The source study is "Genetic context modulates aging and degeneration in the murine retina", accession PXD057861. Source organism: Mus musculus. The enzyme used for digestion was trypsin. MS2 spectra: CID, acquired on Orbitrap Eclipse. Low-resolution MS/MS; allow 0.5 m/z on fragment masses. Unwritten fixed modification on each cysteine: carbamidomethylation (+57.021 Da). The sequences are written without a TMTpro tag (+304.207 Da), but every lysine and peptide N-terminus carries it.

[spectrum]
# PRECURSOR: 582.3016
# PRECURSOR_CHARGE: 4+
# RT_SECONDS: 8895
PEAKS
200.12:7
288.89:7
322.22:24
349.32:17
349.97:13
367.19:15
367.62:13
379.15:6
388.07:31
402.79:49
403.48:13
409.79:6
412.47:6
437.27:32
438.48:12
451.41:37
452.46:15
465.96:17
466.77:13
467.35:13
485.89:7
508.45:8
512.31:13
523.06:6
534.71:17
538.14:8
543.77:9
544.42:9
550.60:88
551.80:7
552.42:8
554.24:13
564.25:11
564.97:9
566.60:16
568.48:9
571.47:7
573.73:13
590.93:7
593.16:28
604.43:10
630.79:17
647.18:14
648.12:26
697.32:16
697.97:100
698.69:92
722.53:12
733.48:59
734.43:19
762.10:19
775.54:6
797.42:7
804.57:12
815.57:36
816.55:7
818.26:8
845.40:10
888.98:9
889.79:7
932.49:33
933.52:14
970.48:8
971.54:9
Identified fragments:
322.22 y2
349.32 y5(2+)
402.79 b4(2+)
437.27 y3
564.25 y8(2+)
604.43 b2
697.32 y5
697.97 y11(2+)
722.53 b10(2+)
733.48 b3
734.43 b3+i
762.10 y12(2+)
797.42 y13(2+)
804.57 b4
815.57 b11(2+)
888.98 b12(2+)
932.49 b5
933.52 b5+i
Potential peptides: {"WLEAQPIGEDWFLDFR": "99%"}
Calculated monoisotopic mass: 2325.1755 Da
Precursor error: +0.8 ppm
Intensity explained: 40%
Bond coverage: 10 of 15
Taxon: Mus musculus
Measured neutral mass: 2325.177 Da
Order not shown by the fragments: W1-L2, P6-G8, E9-D10, F15-R16